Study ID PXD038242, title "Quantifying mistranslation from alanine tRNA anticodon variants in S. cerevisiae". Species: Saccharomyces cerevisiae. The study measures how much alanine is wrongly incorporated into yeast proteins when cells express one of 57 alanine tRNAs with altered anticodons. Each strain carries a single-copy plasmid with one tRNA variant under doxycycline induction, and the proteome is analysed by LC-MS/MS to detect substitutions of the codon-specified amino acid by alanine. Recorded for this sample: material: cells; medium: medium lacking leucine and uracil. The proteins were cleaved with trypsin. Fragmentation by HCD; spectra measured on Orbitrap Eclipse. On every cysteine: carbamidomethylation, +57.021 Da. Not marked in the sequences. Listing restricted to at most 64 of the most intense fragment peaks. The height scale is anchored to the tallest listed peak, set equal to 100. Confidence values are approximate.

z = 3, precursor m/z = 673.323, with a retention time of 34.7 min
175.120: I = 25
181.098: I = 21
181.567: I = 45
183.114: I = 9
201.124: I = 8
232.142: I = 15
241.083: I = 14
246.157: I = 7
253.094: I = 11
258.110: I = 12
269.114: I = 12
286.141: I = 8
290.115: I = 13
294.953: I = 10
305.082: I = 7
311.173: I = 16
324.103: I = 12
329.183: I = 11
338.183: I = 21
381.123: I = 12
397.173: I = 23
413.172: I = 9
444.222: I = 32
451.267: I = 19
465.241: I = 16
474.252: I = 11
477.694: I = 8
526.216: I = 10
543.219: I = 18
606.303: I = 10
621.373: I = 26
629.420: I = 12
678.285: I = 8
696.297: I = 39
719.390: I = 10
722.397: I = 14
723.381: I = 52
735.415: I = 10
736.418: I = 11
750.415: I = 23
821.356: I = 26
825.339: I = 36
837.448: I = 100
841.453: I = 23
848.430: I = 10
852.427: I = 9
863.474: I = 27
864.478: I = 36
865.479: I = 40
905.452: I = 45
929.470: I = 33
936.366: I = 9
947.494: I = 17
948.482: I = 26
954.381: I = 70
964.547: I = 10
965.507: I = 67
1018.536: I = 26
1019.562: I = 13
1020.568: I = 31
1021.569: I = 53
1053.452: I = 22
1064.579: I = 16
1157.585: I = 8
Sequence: DHTGDK(ac)EEVQSEK(ac)IYR (0.90)
Mods: acetylation on K6 and acetylation on K13
Bonds covered: 11 of 15
Organism: Saccharomyces cerevisiae
Neutral mass: 2016.947 Da
Identified fragments: 837.448 (y6) | 954.381 (b8) | 965.507 (y7) | 696.297 (b6) | 825.339 (b7) | 948.482 (y7-NH3) | 621.373 (y4) | 175.120 (y1) | 750.415 (y5) | 1053.452 (b9) | 338.183 (y2) | 451.267 (y3) | 947.494 (y7-H2O) | 1064.579 (y8) | 474.252 (y7-H2O^2+) | 253.094 (b2) | 413.172 (b7^2+) | 936.366 (b8-H2O) | 678.285 (b6-H2O) | 477.694 (b8^2+)